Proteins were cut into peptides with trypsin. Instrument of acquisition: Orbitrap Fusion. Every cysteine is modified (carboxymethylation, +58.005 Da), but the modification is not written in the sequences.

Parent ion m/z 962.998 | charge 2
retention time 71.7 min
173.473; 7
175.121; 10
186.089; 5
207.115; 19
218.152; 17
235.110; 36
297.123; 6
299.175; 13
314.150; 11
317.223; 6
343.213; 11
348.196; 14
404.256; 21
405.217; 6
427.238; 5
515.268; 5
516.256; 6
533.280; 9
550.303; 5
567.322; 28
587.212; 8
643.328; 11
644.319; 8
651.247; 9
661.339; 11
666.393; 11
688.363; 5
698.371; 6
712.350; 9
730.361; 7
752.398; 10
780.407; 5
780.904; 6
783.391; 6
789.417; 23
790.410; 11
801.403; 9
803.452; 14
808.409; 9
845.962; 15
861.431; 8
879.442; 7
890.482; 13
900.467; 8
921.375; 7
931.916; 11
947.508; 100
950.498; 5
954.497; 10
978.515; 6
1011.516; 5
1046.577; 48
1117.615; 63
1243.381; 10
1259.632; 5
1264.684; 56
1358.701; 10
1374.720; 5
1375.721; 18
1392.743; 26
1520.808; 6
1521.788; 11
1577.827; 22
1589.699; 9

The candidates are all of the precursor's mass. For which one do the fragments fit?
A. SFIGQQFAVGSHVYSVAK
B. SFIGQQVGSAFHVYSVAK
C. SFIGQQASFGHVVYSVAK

A. b and y ions that find a matching peak: 26 for A, 20 for B and 18 for C.

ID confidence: 99%
Fragment matches: 186.09 int GQ | 207.12 a2 | 218.15 y2 | 235.11 b2 | 299.18 int IGQ | 314.15 int GQQ | 317.22 y3 | 348.20 b3 | 404.26 y4 | 405.22 b4 | 427.24 int IGQQ | 515.27 b5-H2O | 516.26 b5-NH3 | 533.28 b5 | 550.30 y11-H2O++ | 567.32 y5 | 643.33 b6-H2O | 644.32 b6-NH3 | 661.34 b6 | 666.39 y6 | 688.36 y13-NH3++ | 752.40 y14-NH3++ | 780.41 y15-H2O++ | 780.90 y15-NH3++ | 789.42 y15++ | 803.45 y7 | 808.41 b7 | 845.96 y16++ | 861.43 b8-H2O | 879.44 b8 | 890.48 y8 | 947.51 y9 | 954.50 parent-NH3++ | 978.52 b9 | 1046.58 y10 | 1117.62 y11 | 1259.63 b12 | 1264.68 y12 | 1358.70 b13 | 1375.72 y13-NH3 | 1392.74 y13 | 1520.81 y14 | 1577.83 y15